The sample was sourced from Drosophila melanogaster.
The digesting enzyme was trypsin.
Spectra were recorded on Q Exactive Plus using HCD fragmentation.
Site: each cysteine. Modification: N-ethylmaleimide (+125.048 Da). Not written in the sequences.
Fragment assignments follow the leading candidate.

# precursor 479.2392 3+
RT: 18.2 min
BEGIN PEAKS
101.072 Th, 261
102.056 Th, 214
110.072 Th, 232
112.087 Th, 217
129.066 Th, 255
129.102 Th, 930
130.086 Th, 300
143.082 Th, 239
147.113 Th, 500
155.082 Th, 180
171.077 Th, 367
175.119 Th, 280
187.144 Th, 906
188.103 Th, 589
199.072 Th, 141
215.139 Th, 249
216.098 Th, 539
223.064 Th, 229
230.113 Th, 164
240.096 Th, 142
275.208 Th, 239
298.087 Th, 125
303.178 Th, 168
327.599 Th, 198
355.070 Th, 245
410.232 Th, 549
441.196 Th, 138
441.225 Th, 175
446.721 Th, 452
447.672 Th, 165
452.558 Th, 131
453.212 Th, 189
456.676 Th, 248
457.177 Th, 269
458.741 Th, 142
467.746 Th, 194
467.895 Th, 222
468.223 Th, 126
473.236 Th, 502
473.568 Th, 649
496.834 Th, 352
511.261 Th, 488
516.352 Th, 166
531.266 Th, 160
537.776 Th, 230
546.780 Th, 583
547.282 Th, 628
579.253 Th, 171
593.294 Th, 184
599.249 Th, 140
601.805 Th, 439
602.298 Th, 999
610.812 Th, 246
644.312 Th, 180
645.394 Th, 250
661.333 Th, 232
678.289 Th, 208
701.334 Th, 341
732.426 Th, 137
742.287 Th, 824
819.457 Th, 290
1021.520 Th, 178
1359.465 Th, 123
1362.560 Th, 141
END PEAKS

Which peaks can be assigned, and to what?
{"101.07": "Imm-Q", "102.06": "Imm-E", "129.10": "y1-18", "130.09": "y1-17", "147.11": "y1", "188.10": "a2", "199.07": "b2-17", "216.10": "b2", "230.11": "internal TQ", "275.21": "y2", "410.23": "y7^2", "441.23": "y12^3", "458.74": "y8-18^2", "467.75": "y8^2", "473.24": "precursor-18^3", "473.57": "precursor-17^3", "511.26": "y9^2", "516.35": "y4", "537.78": "y10-18^2", "546.78": "y10^2", "547.28": "y10^2 iso1", "601.81": "y11-18^2", "602.30": "y11-17^2", "610.81": "y11^2", "645.39": "y5", "661.33": "y12^2", "732.43": "y6", "819.46": "y7", "1021.52": "y9"}

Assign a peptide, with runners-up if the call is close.
NTQASDSSEQLKK (confidence 0.99)